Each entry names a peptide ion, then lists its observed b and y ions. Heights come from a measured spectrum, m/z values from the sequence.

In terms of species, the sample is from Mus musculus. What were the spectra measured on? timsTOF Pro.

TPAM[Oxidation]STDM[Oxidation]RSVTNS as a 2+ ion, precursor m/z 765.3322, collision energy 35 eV
321.140 100 = y3,
417.180 89 = b4,
420.209 69 = y4,
504.212 79 = b5,
663.342 34 = y6,
720.287 13 = b7,
810.377 81 = y7,
867.322 94 = b8,
925.404 60 = y8,
1026.452 37 = y9

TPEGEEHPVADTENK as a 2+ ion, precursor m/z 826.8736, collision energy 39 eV
491.246 76 = y4,
606.273 92 = y5,
643.257 100 = b6,
780.316 60 = b7,
873.431 61 = y8,
976.437 61 = b9

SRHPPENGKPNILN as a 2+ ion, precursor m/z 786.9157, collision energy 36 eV
381.199 100 = b3,
473.272 9 = y4,
478.252 54 = b4,
570.325 90 = y5,
704.347 83 = b6,
869.484 36 = y8,
1003.507 53 = b9

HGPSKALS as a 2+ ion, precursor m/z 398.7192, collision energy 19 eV
379.172 88 = b4,
418.266 27 = y4,
507.267 49 = b5,
578.305 65 = b6,
602.351 100 = y6,
659.372 61 = y7,
691.389 72 = b7

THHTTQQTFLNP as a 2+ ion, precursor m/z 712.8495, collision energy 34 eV
376.173 100 = b3,
477.220 81 = b4,
578.268 49 = b5,
706.327 30 = b6,
834.385 73 = b7,
847.431 70 = y7,
935.433 36 = b8,
948.479 54 = y8,
1082.501 69 = b9